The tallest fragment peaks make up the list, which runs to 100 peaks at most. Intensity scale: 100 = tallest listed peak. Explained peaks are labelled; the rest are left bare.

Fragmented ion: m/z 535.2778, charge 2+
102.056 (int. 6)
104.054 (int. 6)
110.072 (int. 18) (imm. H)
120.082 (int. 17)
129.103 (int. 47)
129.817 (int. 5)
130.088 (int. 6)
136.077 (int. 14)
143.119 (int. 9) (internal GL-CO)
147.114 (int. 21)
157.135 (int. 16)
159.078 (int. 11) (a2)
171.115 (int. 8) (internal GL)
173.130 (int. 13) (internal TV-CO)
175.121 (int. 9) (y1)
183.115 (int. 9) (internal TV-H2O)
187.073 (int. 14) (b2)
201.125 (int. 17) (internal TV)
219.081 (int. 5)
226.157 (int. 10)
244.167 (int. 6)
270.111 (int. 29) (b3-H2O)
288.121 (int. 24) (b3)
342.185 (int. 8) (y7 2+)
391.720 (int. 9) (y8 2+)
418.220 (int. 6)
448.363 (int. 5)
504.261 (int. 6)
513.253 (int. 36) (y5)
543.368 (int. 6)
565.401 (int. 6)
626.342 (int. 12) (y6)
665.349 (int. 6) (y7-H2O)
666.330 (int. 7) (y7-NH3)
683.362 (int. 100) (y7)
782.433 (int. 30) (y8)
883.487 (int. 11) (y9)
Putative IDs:
  DATVGLGGHSR (confidence 0.99)
Chemical formula: C43H72N16O16
Calculated monoisotopic mass: 1068.5312 Da
Matched intensity: 67%
Bond coverage: 6 of 10
Stretches of unproven order: D1-A2, G7-S10

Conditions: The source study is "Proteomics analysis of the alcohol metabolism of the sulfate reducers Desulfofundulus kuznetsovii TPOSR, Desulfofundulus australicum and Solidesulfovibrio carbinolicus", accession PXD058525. Sample details: material: cells; genotype: wild type; treatment: electron donor: methanol; dose: 20 mM; medium: sulfate basal medium with cobalt and vitamin B12; time: mid-exponential phase. Digestion enzyme: trypsin. Instrument: Orbitrap Exploris 480, HCD.